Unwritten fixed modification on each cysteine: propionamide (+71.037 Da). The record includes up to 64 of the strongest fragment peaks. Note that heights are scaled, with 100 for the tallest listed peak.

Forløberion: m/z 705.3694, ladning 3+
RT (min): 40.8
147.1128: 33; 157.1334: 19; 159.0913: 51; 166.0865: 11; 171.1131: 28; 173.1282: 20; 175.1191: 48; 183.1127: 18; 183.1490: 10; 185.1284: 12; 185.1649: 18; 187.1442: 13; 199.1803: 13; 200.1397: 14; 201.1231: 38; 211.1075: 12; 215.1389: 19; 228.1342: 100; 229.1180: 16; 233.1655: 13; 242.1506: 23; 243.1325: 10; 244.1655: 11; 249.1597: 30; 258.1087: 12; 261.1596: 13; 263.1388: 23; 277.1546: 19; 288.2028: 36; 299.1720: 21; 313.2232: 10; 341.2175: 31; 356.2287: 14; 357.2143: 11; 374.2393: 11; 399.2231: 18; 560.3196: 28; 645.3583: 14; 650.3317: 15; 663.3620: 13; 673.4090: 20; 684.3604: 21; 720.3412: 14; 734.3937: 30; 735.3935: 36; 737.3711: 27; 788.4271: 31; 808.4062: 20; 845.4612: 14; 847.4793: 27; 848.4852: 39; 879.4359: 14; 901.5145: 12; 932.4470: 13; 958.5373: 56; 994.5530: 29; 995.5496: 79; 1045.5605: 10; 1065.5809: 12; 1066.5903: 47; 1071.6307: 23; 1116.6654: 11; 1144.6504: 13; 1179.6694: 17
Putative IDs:
- IYAYDNFGVLGLDLWQVK (99%)
Modified residues: none | Elemental formula: C102H148N22O27 | Precursor mass error: -1.0 ppm | Share of listed intensity explained: 22% | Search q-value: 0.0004 | Protein match: Calreticulin (CALR, P27797) | Residues: 305-322 | Neutral mass: 2113.086 Da
Peaks accounted for: 147.1128 [y1]; 374.2393 [y3]; 560.3196 [y4]; 673.4090 [y5]; 788.4271 [y6]; 901.5145 [y7]; 958.5373 [y8]; 277.1546 [b2]; 356.2287 [y3-H2O]; 357.2143 [y3-NH3]; 249.1597 [a2]; 399.2231 [internal LGLD]; 159.0913 [W immonium]

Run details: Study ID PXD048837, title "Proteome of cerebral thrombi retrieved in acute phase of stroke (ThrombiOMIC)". Sampled organism(s): Homo sapiens. Protein cleavage by trypsin. Data were collected with HCD fragmentation on Q Exactive.